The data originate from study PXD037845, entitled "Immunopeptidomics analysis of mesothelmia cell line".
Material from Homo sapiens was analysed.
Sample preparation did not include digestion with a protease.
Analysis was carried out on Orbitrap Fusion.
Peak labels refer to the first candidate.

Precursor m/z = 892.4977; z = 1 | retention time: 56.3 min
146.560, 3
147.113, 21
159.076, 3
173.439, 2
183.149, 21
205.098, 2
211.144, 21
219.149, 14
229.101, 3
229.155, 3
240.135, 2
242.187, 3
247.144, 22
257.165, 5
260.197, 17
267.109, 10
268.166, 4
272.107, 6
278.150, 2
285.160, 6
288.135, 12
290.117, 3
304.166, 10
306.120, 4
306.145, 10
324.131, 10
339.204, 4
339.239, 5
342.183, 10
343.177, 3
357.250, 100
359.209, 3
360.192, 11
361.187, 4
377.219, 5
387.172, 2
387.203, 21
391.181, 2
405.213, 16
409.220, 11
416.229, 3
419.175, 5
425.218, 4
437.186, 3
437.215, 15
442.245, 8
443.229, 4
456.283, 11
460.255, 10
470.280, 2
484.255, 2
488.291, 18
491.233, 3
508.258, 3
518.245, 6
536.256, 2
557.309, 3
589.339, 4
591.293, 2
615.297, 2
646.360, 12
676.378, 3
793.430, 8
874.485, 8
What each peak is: y1 +K 147.113, y2 +L 260.197, y3 +P 357.250, y4 +M 488.291, y5 +T 589.339, y6 +G 646.360, y7 +F 793.430, b2 +VF 247.144, b3 +G 304.166, b4 +T 405.213, b5 +M 536.256, y2-H2O 242.187, y3-H2O 339.239, y4-H2O 470.280, b4-H2O 387.203, b5-H2O 518.245, b6-H2O 615.297, a2 219.149, a4 377.219, a5 508.258, prec-H2O 874.485, internal GT 159.076, internal PL-CO 183.149, internal FG 205.098, internal PL 211.144, internal MP 229.101, internal GTM-H2O 272.107, internal FGT-H2O 288.135, internal GTM 290.117, internal FGT 306.145, internal MPL 342.183, internal GTMP 387.172, internal FGTM 437.186, internal TMPL 443.229
Proposed peptides:
* VFGTMPLK - near certain
Modifications: none; Molecular formula: C42H69N9O10S; Error: +1.8 ppm; Matched intensity: 72%; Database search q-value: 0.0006; Protein: Exostosin-2 (EXT2, Q93063); Precursor neutral mass: 891.490 Da; Residues whose order the peaks leave open: none
Likely co-fragmented peptide: HEGLPGLAV [z=1] - b2 267.109, b3 324.131, b4 437.215, y5 456.283, b6 591.293